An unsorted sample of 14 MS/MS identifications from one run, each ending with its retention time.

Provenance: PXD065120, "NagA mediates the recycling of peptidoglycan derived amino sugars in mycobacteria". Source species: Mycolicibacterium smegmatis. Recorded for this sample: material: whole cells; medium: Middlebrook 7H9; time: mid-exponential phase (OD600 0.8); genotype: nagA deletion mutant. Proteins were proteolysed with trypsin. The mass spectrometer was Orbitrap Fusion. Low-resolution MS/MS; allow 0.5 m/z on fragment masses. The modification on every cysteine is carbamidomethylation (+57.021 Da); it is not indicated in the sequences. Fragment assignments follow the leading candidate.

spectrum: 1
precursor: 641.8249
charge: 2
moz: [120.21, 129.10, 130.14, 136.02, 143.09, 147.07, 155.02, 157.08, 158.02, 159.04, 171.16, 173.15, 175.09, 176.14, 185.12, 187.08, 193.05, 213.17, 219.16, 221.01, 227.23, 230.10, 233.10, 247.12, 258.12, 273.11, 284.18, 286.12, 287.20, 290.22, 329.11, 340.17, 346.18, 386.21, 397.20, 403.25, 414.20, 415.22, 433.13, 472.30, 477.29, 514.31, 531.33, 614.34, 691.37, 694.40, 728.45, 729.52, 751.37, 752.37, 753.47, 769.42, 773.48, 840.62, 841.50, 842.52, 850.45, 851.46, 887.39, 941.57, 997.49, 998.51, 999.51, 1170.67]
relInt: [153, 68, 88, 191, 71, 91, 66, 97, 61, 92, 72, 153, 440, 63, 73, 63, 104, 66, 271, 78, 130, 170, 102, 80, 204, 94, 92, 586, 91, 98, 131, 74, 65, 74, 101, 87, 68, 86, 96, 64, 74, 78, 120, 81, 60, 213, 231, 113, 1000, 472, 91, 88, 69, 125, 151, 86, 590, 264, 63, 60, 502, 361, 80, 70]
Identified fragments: 120.21 imm(F), 136.02 imm(Y), 155.02 b2-H2O, 157.08 y1-H2O, 173.15 b2, 175.09 y1, 258.12 a3, 273.11 y2-NH3, 286.12 b3, 290.22 y2, 386.21 y3-NH3, 403.25 y3, 415.22 b4-H2O, 433.13 b4, 531.33 y4, 694.40 y5, 751.37 y6, 850.45 y7, 851.46 y7 isotope, 997.49 y8, 998.51 y8 isotope
Candidate: DGIFVGYQLDR
Match probability: 0.99
Retention time: 80.4 min

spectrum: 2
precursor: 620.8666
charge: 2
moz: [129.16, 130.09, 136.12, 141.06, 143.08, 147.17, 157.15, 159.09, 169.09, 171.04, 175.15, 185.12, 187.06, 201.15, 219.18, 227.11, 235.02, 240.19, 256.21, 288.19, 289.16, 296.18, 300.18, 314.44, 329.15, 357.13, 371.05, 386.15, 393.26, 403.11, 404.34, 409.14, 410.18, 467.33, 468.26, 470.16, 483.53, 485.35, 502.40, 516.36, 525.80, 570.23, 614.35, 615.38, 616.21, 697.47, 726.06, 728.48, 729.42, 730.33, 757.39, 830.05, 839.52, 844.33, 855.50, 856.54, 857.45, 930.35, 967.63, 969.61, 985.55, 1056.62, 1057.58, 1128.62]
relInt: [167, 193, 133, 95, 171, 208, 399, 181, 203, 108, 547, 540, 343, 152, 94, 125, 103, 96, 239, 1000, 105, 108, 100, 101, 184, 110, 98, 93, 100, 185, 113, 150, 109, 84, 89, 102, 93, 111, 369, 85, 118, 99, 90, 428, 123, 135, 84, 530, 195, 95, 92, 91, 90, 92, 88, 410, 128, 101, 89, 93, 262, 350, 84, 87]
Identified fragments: 157.15 a2, 175.15 y1, 185.12 b2, 256.21 b3, 288.19 y2, 357.13 a4, 403.11 y3, 502.40 y4, 615.38 y5, 616.21 y5 isotope, 728.48 y6, 729.42 y6 isotope, 839.52 y7-NH3, 856.54 y7, 857.45 y7 isotope, 985.55 y8, 1056.62 y9, 1057.58 y9 isotope
Candidate: LAAEQLIVDLR
Match probability: 0.99
Retention time: 82.7 min

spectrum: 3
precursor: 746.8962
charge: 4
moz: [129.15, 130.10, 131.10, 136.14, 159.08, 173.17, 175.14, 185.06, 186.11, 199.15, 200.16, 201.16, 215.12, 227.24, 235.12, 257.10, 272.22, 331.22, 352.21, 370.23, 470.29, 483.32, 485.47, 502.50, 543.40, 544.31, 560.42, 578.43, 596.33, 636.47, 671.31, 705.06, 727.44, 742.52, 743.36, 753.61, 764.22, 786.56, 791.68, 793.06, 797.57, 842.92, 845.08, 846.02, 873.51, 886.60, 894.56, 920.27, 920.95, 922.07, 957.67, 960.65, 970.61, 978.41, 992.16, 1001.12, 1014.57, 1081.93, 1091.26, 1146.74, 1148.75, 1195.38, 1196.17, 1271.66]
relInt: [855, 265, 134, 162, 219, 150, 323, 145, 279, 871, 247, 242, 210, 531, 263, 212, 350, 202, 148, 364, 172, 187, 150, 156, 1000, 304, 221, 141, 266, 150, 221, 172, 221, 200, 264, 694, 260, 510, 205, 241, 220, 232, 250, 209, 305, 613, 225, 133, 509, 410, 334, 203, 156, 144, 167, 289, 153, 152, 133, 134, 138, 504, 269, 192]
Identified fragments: 159.08 imm(W), 175.14 y1, 199.15 a2, 227.24 b2, 272.22 y5 2+, 483.32 b5, 543.40 y5, 544.31 y5 isotope, 578.43 b6-H2O, 596.33 b6, 636.47 y11 2+, 671.31 y6, 705.06 y12 2+, 742.52 y7, 753.61 y13 2+, 960.65 y17 2+, 970.61 y9, 1081.93 y19 2+, 1146.74 y20 2+, 1148.75 b21-H2O 2+, 1195.38 y21 2+, 1271.66 y11
Candidate: LLAGKLPEGWDADLPHWDLDAKPVATR
Match probability: 0.99
Retention time: 84.9 min

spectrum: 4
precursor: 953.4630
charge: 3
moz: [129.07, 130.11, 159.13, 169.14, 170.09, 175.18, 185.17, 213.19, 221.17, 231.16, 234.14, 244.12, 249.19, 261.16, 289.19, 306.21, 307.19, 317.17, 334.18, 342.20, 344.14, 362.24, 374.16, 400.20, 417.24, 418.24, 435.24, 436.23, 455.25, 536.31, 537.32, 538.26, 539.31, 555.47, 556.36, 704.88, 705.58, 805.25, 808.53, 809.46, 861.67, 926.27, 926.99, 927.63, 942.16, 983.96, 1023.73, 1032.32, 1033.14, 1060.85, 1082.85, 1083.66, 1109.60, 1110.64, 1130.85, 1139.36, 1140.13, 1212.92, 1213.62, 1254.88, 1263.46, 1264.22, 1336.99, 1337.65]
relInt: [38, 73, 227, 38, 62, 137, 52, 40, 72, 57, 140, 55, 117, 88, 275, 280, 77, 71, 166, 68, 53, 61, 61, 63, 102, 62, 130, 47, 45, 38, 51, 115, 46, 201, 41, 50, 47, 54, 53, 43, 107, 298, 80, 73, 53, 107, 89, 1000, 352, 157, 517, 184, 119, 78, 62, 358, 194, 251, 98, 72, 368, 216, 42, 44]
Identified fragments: 159.13 imm(W), 175.18 y1, 221.17 y3 2+, 306.21 a2, 334.18 b2, 417.24 b3-H2O, 435.24 b3, 436.23 b3 isotope, 538.26 y4, 539.31 y4 isotope, 555.47 y9 2+, 704.88 y12 2+, 808.53 y6, 861.67 y15 2+, 926.27 y16 2+, 983.96 y17 2+, 1032.32 y18 2+, 1082.85 y19 2+ or b19 2+, 1109.60 y9, 1110.64 y9 isotope, 1139.36 y20 2+, 1212.92 y21 2+, 1263.46 y22 2+
Candidate: WFTFLTPDELAELADATENRPHER
Match probability: 0.99
Retention time: 103.4 min

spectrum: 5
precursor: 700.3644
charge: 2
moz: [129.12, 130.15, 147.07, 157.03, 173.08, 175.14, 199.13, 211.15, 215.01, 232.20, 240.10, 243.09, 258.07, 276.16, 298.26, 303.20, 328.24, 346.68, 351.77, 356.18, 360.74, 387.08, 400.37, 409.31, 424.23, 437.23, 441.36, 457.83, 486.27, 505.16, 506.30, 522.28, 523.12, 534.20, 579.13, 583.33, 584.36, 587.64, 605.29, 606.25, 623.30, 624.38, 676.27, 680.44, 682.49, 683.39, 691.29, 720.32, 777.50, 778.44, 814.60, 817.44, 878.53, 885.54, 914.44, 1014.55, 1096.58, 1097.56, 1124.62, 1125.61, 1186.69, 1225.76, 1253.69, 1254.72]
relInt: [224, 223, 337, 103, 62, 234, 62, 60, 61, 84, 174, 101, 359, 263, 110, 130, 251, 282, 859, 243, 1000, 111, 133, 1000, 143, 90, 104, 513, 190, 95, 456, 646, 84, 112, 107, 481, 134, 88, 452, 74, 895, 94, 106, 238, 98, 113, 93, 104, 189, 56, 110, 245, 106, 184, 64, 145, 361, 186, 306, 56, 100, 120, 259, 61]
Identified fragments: 129.12 a1 or y1-H2O, 147.07 y1, 276.16 y2, 360.74 b6 2+, 409.31 b7 2+, 457.83 b8 2+, 486.27 y4, 505.16 b4-NH3, 506.30 b9 2+, 522.28 b4, 523.12 b4 isotope, 579.13 y10 2+, 583.33 y5, 584.36 y5 isotope, 605.29 b5-H2O, 623.30 b5, 624.38 b5 isotope, 680.44 y6, 691.29 prec-H2O 2+, 720.32 b6, 777.50 y7, 778.44 y7 isotope, 817.44 b7, 878.53 y8, 914.44 b8, 1124.62 b10, 1125.61 b10 isotope, 1253.69 b11, 1254.72 b11 isotope
Candidate: RSYDTPPPPIEK
Match probability: 0.99
Retention time: 27.9 min

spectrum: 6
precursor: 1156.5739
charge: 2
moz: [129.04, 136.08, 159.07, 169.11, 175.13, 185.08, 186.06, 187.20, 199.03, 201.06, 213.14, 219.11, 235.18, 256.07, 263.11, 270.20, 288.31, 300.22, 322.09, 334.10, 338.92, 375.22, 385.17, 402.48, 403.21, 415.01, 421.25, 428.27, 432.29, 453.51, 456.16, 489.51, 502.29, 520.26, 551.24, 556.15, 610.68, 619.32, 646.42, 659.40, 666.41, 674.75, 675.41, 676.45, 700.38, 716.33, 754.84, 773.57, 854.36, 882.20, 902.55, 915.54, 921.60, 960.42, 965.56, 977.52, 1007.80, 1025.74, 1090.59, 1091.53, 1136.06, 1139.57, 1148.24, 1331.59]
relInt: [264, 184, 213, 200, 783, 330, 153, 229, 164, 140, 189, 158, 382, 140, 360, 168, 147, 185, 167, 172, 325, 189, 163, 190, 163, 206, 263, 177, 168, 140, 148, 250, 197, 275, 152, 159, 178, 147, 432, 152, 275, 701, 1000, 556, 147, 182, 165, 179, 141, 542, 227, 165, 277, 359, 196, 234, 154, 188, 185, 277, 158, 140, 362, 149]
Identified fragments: 175.13 y1, 235.18 a2, 263.11 b2, 322.09 y2, 334.10 b3, 403.21 b4-H2O or y3-H2O, 421.25 b4 or y3, 502.29 y4-H2O, 520.26 y4, 619.32 b6-H2O, 659.40 y5-NH3, 674.75 y11 2+, 676.45 y5, 882.20 y15 2+, 977.52 y8, 1025.74 y18 2+
Candidate: YVASESVLDELEGEDRVVFR
Match probability: 0.99
Retention time: 93.2 min

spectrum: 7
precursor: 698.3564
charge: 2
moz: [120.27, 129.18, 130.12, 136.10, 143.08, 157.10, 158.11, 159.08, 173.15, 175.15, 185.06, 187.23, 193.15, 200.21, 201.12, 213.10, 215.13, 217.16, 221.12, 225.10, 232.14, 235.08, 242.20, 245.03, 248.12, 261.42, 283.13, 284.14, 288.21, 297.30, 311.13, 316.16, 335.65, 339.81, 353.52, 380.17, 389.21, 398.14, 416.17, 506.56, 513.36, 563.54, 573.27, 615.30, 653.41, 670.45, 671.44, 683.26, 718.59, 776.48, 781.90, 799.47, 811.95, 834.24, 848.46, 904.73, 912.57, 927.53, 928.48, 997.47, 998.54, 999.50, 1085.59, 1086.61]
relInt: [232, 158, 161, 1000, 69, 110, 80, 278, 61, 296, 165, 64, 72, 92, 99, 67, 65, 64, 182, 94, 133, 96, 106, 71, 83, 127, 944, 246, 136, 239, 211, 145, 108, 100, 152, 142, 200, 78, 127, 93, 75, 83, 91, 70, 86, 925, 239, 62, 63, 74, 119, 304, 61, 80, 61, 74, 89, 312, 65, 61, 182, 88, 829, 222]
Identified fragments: 157.10 y1-H2O, 159.08 imm(W), 175.15 y1, 283.13 a2, 288.21 y2, 311.13 b2, 335.65 y5 2+, 380.17 b3-H2O, 398.14 b3, 573.27 y4, 653.41 y5-NH3, 670.45 y5, 671.44 y5 isotope, 799.47 y6, 927.53 y7, 928.48 y7 isotope, 998.54 y8, 999.50 y8 isotope, 1085.59 y9, 1086.61 y9 isotope
Candidate: YFSAQEPWVLR
Match probability: 0.99
Retention time: 78.0 min

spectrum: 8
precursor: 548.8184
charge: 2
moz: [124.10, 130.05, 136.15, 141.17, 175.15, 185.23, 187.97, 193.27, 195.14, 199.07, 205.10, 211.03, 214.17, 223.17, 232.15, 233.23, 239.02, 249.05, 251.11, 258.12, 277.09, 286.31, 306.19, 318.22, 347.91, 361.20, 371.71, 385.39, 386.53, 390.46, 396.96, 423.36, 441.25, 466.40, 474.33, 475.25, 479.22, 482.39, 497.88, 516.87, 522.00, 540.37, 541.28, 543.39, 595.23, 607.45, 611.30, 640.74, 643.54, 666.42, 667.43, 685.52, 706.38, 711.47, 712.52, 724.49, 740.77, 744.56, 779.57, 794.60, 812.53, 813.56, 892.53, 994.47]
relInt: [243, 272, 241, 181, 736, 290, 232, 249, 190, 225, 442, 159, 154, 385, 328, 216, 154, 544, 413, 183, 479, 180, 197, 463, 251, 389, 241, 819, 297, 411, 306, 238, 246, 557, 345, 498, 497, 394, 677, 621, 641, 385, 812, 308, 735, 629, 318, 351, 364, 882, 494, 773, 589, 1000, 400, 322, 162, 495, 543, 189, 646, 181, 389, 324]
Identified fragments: 175.15 y1, 205.10 b2, 214.17 y2-H2O, 232.15 y2, 318.22 b3, 390.46 y7 2+, 482.39 y4, 666.42 y6, 667.43 y6 isotope, 779.57 y7, 892.53 y8
Candidate: GM[Oxidation]LLAIHLGR
Match probability: 0.99
Retention time: 50.2 min

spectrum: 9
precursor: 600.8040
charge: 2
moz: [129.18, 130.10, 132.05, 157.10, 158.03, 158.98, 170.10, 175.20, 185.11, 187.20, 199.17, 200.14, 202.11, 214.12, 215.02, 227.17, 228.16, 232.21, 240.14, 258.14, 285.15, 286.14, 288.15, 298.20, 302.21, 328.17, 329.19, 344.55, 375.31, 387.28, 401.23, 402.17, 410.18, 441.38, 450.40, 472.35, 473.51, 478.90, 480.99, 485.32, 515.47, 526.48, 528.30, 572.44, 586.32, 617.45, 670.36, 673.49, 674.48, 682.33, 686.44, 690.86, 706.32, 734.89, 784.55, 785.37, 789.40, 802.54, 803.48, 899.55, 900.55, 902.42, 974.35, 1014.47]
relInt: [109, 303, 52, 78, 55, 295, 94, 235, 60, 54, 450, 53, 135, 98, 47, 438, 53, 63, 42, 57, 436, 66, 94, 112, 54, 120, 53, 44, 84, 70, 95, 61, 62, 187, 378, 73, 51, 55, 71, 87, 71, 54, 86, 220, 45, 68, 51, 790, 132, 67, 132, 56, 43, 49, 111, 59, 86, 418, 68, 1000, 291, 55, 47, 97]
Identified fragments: 157.10 y1-H2O, 175.20 y1, 288.15 y2, 302.21 b2, 387.28 y3, 441.38 y8-H2O 2+, 450.40 y8 2+, 515.47 y4, 528.30 b4, 572.44 y5, 673.49 y6, 674.48 y6 isotope, 686.44 b6, 784.55 y7-H2O, 785.37 y7-H2O isotope, 802.54 y7, 803.48 y7 isotope, 899.55 y8, 900.55 y8 isotope, 1014.47 y9
Candidate: WDPETGQVIR
Match probability: 0.99
Retention time: 48.2 min

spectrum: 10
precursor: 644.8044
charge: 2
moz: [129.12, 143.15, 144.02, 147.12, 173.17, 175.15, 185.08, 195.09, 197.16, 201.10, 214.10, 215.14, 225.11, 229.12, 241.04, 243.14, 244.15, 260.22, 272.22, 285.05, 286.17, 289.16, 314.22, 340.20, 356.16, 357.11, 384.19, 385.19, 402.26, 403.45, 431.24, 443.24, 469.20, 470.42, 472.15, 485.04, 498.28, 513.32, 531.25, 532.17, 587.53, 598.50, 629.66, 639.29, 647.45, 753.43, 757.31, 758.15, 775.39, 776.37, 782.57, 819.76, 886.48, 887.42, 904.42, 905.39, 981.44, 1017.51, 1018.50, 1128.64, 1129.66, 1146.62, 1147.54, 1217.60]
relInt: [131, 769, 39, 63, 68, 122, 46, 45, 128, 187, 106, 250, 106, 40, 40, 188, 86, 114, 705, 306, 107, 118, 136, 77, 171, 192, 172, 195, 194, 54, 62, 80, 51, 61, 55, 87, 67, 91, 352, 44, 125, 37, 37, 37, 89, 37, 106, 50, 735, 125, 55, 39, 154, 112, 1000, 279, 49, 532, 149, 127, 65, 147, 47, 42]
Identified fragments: 143.15 b2, 175.15 y1, 272.22 b3, 289.16 y2, 384.19 y3-H2O, 385.19 b4, 402.26 y3, 403.45 y3 isotope, 513.32 y4-H2O, 531.25 y4, 532.17 y4 isotope, 757.31 y6-H2O, 758.15 y6-H2O isotope, 775.39 y6, 776.37 y6 isotope, 886.48 y7-H2O, 904.42 y7, 905.39 y7 isotope, 1017.51 y8, 1018.50 y8 isotope, 1128.64 y9-H2O, 1129.66 y9-H2O isotope, 1146.62 y9, 1147.54 y9 isotope, 1217.60 y10
Candidate: AAELEEDELNR
Match probability: 0.99
Retention time: 34.2 min

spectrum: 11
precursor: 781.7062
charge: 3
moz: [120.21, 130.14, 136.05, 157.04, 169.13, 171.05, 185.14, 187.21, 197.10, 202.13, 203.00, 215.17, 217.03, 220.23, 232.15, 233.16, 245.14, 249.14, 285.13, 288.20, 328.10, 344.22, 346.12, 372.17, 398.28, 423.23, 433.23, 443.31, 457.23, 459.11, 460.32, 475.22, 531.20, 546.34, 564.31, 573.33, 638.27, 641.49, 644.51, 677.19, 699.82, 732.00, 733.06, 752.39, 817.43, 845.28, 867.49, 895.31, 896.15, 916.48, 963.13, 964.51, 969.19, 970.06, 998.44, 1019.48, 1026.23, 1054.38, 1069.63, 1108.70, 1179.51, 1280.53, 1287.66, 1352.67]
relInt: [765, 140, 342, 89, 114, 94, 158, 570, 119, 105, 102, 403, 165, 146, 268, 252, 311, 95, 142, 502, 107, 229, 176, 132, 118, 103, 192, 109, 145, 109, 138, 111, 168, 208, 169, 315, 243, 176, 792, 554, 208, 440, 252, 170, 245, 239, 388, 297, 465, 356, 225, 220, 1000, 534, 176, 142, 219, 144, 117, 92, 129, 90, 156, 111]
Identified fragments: 120.21 imm(F), 157.04 y1-H2O, 202.13 y3 2+, 285.13 b2, 288.20 y2, 398.28 b3, 423.23 b8 2+, 460.32 y4, 573.33 y5, 817.43 y7, 845.28 b8, 916.48 b9, 964.51 y8, 1019.48 b19-H2O 2+, 1179.51 y10, 1280.53 y11
Candidate: HFLADGFGAFTTNFEDLGDLR
Match probability: 0.99
Retention time: 104.5 min

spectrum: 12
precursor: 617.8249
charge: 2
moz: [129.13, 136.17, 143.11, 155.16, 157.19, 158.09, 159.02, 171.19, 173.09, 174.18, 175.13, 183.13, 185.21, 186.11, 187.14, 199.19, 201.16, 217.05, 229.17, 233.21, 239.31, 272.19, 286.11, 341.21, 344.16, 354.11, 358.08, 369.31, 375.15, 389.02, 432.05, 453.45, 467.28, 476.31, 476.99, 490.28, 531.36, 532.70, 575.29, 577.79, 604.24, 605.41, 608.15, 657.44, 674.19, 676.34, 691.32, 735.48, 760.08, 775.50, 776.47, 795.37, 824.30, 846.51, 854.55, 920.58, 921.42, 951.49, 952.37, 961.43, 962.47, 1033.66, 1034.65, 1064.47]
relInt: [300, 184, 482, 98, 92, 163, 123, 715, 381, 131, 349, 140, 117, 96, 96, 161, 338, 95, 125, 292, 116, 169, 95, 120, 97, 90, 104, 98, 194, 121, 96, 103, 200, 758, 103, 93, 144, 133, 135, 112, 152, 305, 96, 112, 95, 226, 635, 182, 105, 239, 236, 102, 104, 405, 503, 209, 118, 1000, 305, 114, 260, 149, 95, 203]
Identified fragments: 136.17 imm(Y), 143.11 a2, 157.19 y1-H2O, 158.09 y1-NH3, 171.19 b2, 175.13 y1, 375.15 y3, 476.31 y8 2+, 490.28 y4, 604.24 y5, 691.32 y6, 854.55 y7, 951.49 y8, 952.37 y8 isotope, 1064.47 y9
Candidate: AVLPYSNDLSR
Match probability: 0.99
Retention time: 50.6 min

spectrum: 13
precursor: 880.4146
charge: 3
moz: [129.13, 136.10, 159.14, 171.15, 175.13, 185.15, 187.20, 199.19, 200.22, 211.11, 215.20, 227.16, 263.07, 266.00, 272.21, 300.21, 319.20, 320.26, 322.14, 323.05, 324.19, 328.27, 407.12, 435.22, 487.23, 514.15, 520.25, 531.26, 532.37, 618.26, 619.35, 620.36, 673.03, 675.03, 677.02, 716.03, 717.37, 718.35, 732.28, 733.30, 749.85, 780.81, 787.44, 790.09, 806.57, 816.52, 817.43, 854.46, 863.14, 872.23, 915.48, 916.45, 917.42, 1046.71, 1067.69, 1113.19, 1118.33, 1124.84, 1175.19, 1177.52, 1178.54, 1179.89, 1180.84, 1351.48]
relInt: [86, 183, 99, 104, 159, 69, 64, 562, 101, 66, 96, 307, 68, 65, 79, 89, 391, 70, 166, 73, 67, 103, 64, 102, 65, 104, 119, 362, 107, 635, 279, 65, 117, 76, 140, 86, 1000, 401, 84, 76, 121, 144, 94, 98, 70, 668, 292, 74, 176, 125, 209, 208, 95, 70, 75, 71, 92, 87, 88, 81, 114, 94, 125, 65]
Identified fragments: 136.10 imm(Y), 175.13 y1, 199.19 a2, 215.20 y2-NH3, 227.16 b2, 300.21 a3, 319.20 y3, 328.27 b3, 514.15 y5-NH3, 531.26 y5, 532.37 y5 isotope, 618.26 y6, 619.35 y6 isotope, 717.37 y7, 732.28 b13 2+, 816.52 y8, 817.43 y8 isotope, 863.14 b15 2+, 915.48 y9, 1177.52 y11
Candidate: LLTGYIGEHYADEDM[Oxidation]VVVSPDSGR
Match probability: 0.99
Retention time: 69.7 min

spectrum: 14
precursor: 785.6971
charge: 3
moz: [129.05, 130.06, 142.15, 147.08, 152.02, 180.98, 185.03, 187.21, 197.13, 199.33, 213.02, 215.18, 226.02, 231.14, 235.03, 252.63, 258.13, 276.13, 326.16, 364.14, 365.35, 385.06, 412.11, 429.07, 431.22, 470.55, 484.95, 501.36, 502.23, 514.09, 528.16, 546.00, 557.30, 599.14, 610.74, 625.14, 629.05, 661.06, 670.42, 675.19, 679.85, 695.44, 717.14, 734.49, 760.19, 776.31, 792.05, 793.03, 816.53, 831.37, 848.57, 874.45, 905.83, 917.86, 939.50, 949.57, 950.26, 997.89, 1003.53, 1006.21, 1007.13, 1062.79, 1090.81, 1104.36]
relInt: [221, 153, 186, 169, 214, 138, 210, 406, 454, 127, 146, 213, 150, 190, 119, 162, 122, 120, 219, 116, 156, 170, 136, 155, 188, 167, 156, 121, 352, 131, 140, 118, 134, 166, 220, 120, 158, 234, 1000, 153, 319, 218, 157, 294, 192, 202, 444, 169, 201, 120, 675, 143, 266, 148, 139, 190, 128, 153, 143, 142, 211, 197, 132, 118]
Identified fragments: 147.08 y1, 187.21 a2, 197.13 b2-H2O, 215.18 b2, 258.13 y2-NH3, 326.16 b3-H2O, 502.23 y8 2+, 661.06 y11 2+, 734.49 y12 2+, 776.31 y6, 792.05 y13 2+, 848.57 y14 2+, 905.83 y15 2+, 949.57 y16 2+, 1003.53 y8
Candidate: LTENSDLDFTTDARPEQM[Oxidation]QK
Match probability: 0.99
Retention time: 43.3 min